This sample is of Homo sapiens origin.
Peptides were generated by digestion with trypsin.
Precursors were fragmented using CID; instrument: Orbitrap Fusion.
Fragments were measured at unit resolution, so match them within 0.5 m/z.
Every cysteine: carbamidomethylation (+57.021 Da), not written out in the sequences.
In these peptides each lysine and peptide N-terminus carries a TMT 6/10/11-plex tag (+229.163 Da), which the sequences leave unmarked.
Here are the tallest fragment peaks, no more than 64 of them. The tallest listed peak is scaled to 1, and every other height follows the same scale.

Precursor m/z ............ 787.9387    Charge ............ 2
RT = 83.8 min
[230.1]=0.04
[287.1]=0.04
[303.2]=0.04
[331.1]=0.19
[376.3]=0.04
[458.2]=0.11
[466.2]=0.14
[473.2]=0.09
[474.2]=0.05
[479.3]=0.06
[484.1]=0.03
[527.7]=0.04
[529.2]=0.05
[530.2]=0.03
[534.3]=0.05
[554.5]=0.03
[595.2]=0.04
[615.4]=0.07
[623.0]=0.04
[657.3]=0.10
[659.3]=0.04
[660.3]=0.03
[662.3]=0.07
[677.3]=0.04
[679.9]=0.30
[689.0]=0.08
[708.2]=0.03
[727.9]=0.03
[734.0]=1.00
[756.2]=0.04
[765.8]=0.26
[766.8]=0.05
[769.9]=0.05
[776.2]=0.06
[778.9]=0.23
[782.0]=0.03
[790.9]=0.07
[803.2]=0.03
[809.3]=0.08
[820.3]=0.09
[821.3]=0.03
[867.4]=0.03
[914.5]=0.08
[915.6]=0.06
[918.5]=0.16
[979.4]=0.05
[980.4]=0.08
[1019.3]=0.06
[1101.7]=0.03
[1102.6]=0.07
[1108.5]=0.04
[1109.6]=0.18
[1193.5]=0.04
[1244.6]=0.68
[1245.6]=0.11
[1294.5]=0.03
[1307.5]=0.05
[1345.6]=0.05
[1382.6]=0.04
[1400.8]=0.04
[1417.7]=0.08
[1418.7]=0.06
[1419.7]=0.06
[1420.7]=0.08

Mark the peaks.
466.2,y4
595.2,y5
918.5,y8
1244.6,y11
331.1,b1
529.2,b3
657.3,b4
867.4,b6
980.4,b7
1109.6,b8
1400.8,b11
1382.6,b11-H2O
303.2,a1
778.9,precursor-H2O++
1245.6,y11 13C

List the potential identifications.
1. TPTQPLLESGFR | confident, 99%

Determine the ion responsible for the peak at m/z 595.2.
Peak m/z 595.2 -> y5: the last 5 residues (ESGFR), charge 1+.